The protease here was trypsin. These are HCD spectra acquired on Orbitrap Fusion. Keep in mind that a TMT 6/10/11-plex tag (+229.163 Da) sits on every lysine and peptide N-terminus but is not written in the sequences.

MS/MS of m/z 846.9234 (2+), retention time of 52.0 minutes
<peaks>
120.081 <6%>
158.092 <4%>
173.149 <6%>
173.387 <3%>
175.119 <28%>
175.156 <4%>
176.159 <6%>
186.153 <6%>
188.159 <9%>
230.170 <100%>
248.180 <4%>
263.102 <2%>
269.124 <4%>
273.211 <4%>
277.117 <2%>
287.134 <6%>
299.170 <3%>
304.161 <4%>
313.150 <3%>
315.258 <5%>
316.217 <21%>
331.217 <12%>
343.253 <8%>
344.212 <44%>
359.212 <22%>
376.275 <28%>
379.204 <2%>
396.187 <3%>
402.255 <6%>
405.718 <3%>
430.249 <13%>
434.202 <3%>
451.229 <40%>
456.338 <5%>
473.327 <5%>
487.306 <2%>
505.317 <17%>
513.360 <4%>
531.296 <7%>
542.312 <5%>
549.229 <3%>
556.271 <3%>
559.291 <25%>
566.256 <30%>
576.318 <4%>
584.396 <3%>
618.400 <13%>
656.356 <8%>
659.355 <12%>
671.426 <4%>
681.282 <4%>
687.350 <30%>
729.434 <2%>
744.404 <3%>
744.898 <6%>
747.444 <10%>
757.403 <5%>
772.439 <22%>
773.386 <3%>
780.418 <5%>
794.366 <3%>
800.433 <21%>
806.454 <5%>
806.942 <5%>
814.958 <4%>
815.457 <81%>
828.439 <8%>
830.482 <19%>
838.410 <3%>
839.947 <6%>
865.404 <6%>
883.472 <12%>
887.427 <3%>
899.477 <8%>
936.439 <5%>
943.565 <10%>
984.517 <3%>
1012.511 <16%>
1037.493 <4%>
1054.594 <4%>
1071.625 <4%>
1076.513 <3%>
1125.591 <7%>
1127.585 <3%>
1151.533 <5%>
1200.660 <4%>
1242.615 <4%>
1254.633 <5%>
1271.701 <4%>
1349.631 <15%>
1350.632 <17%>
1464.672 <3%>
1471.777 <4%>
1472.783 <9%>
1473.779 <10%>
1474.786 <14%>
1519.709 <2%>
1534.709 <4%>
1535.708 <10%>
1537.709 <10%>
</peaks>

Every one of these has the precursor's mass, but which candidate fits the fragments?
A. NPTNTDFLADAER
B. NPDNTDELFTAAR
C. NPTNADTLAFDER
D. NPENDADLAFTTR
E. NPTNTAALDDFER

(E)

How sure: 99%
Peak identities:
* 230.170 = tag ion
* 344.212 = b1
* 451.229 = y3
* 566.256 = y4
* 175.119 = y1
* 316.217 = a1
* 1350.632 = y12+i
* 1349.631 = y12
* 899.477 = b7
* 828.439 = b6
* 656.356 = b4
* 120.081 = immonium F
* 287.134 = y2-NH3
* 865.404 = y7
* 1151.533 = y10
* 542.312 = b3
* 936.439 = y8
* 757.403 = b5
* 304.161 = y2
* 1242.615 = b10
* 1037.493 = y9
* 158.092 = y1-NH3
* 681.282 = y5
* 313.150 = int. PTN
* 549.229 = y4-NH3
* 1127.585 = b9
* 434.202 = y3-NH3
* 556.271 = int. PTNTAA
* 794.366 = y6
* 838.410 = prec-NH3^2